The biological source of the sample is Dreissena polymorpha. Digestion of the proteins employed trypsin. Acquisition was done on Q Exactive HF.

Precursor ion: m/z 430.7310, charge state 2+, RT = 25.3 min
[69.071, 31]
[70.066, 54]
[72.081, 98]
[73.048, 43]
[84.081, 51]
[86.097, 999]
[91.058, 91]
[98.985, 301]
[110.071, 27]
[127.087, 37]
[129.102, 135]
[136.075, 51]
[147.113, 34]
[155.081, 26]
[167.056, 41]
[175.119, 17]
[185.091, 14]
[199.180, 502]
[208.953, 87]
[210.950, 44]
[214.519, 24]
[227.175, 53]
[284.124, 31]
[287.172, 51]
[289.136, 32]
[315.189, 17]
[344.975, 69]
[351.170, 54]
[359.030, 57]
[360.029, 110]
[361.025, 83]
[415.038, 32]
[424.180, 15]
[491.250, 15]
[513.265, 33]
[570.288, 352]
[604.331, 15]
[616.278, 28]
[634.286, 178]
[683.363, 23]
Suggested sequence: IIGPEGM[Oxidation]K
Reliability: firm, 98%
Other candidates: none close
Molecular formula: C37H65N9O12S
Monoisotopic mass: 859.4473 Da
Neutral mass: 859.447 Da
Order not shown by the fragments: P4-E5, G6-M7
Peak labels: y1 147.113 | y3 351.170 | y5++ 289.136 | y6 634.286 | b2 227.175 | y1-H2O 129.102 | y3-CH4SO 287.172 | y5-CH4SO 513.265 | y6-CH4SO 570.288 | y6-H2O 616.278 | a2 199.180 | int GP-CO 127.087 | int GP 155.081 | int GPE 284.124 | imm(P) 70.066 | imm(K-NH3) 84.081 | imm(L/I) 86.097